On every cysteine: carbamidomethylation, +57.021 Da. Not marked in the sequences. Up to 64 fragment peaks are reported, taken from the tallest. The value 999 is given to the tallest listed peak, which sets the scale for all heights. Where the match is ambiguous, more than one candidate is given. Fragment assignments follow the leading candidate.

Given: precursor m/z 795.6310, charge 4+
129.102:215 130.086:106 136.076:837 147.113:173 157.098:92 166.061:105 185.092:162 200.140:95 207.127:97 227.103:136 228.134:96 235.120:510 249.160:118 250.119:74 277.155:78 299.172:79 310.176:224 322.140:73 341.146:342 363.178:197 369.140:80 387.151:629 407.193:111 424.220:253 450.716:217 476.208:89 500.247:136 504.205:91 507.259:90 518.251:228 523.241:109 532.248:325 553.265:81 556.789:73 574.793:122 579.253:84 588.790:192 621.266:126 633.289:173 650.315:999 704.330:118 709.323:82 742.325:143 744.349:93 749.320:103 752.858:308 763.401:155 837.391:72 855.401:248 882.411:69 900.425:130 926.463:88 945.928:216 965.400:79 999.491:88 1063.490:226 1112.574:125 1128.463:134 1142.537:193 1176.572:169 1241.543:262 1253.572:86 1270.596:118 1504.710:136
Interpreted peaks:
mz,ion
129.102,y(1)-H2O
130.086,y(1)-NH3
136.076,imm(Y)
147.113,y(1)
157.098,internal PS-CO
185.092,internal PS
227.103,internal PE
235.120,internal PH
249.160,internal YL-CO
277.155,internal YL
310.176,y(2)
322.140,internal SAY
341.146,internal PEN
363.178,internal PHQ
387.151,internal PSSD
407.193,y(3)-NH3
424.220,y(3)
450.716,b(8)++
523.241,b(9)-H2O++
532.248,b(9)++
553.265,y(4)
579.253,internal PHQSE
588.790,b(10)++
621.266,internal PSSDPH
633.289,y(5)-NH3
650.315,y(5)
704.330,y(11)++
744.349,y(12)-NH3++
752.858,y(12)++
763.401,y(6)
882.411,b(8)-H2O
900.425,b(8)
926.463,y(7)
945.928,y(16)++
999.491,b(9)-CH4SO
1063.490,b(9)
1112.574,b(10)-CH4SO
1142.537,y(9)
1176.572,b(10)
1253.572,y(10)-NH3
1270.596,y(10)
1504.710,y(12)
Top candidate: M[Oxidation]KEHSLSAYLIPSSDPHQSEYLPENYK - 0.99
Calculated mass: 3178.4917 Da
Mass error: +1.0 ppm
Share of listed intensity explained: 77%
Cleavages seen: 15 of 26
Protein's organism: Treponema denticola
Precursor neutral mass: 3178.495 Da

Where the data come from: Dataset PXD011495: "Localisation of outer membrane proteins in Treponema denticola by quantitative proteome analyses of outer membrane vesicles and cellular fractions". Organism: Treponema denticola ATCC 35405. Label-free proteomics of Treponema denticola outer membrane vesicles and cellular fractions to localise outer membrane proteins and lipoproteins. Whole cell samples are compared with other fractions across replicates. Sample conditions: strain: ATCC 35405. Proteins were cut into peptides with trypsin. Recorded with HCD fragmentation (instrument: Q Exactive).